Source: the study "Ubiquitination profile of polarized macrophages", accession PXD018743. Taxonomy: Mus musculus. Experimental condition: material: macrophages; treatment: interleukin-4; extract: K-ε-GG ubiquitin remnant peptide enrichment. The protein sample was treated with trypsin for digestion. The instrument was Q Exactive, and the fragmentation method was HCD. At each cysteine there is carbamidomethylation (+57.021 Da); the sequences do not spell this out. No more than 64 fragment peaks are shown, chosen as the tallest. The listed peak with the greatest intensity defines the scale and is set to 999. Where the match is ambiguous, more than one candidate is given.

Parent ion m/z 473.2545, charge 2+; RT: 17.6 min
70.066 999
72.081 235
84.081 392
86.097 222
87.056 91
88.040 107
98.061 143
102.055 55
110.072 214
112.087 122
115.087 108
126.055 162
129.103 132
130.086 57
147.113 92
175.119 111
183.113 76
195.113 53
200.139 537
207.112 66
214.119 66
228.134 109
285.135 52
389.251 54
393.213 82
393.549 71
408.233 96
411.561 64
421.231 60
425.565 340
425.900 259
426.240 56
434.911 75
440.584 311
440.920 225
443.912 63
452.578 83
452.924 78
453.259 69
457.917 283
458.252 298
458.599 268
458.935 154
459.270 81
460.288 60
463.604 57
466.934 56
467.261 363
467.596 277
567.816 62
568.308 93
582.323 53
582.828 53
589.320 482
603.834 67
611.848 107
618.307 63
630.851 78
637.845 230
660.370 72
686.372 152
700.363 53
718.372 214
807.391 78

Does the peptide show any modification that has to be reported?
Yes. Reportable: a diglycine remnant of ubiquitin on K6.

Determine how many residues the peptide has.
The peptide has 7 residues.

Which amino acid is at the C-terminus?
Lysine (K).

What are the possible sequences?
  NLEEAK[GG]K (0.99)

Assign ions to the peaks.
84.081 immonium K-NH3
86.097 immonium L/I
87.056 a1+
102.055 immonium E
129.103 y1-H2O+
130.086 y1-NH3+
147.113 y1+
200.139 a2+
228.134 b2+
389.251 y2+
460.288 y3+
700.363 y5-H2O+
718.372 y5+

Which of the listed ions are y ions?
y1, y2, y3 and y5.